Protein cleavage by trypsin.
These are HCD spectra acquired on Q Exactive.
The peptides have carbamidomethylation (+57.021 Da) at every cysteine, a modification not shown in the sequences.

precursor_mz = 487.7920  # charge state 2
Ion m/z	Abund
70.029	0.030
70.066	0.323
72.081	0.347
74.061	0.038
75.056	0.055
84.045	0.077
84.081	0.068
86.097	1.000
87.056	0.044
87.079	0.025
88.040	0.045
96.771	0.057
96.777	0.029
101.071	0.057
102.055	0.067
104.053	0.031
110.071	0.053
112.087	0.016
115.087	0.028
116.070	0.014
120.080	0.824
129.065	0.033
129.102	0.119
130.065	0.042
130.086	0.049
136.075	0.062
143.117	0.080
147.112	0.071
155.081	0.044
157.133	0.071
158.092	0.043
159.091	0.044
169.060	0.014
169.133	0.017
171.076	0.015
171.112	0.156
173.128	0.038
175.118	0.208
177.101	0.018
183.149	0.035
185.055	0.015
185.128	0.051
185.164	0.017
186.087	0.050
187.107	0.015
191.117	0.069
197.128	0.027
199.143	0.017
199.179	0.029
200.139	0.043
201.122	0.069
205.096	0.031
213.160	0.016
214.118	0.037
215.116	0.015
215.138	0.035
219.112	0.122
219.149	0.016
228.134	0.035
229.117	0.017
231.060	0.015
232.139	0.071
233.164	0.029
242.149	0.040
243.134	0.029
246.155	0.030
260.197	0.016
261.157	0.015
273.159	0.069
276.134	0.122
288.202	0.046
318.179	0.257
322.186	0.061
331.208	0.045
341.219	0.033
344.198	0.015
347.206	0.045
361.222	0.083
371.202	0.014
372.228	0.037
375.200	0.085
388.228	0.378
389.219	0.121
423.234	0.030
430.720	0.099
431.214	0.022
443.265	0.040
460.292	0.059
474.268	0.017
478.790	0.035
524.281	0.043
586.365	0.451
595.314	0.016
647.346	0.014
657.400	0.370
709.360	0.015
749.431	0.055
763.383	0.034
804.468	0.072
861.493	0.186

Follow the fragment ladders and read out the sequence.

Precursor neutral mass is 973.569 Da (m/z 487.7920, charge state 2+).

Reading from the C-terminal end, the y series starts at water plus a proton (19.018):
y1 175.118: +156.100 = R
y2 232.139: +57.021 = G
y3 331.208: +99.069 = V
y4 388.228: +57.020 = G
y6 586.365: +198.137 = maybe V + V
y7 657.400: +71.035 = A
y8 804.468: +147.068 = F
y9 861.493: +57.025 = G
Difference between MH+ and the last y ion: 113.08 = L/I

b ladder (N-terminus first), start = proton (1.007):
b2 171.112: +170.105 = possibly A + V, or G + L/I
b3 318.179: +147.067 = F
b4 389.219: +71.040 = A

What the steps support is LGFA(198.137 Da)GVGR; they leave the rest open. L = Leu or Ile.

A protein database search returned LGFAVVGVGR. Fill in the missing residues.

198.137 = VV (calculated 198.137)
Peptide mass: 973.571 Da (calculated).

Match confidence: near certain
What each peak is:
| m/z | ion |
|---|---|
| 86.097 | Imm-L/I |
| 120.080 | Imm-F |
| 586.365 | y6 |
| 388.228 | y4 |
| 657.400 | y7 |
| 72.081 | Imm-V |
| 318.179 | b3 |
| 175.118 | y1 |
| 861.493 | y9 |
| 171.112 | b2 |
| 276.134 | GFA internal |
| 219.112 | FA internal |
| 389.219 | b4 |
| 375.200 | GFAV internal |
| 361.222 | a4 |
| 143.117 | a2 |
| 804.468 | y8 |
| 232.139 | y2 |
| 191.117 | FA-CO internal |
| 331.208 | y3 |
| 158.092 | y1-NH3 |
| 214.118 | GVG internal |
| 205.096 | GF internal |
| 177.101 | GF-CO internal |
| 199.143 | VV internal |
| 112.087 | Imm-R-NH3 |
| 371.202 | b4-H2O |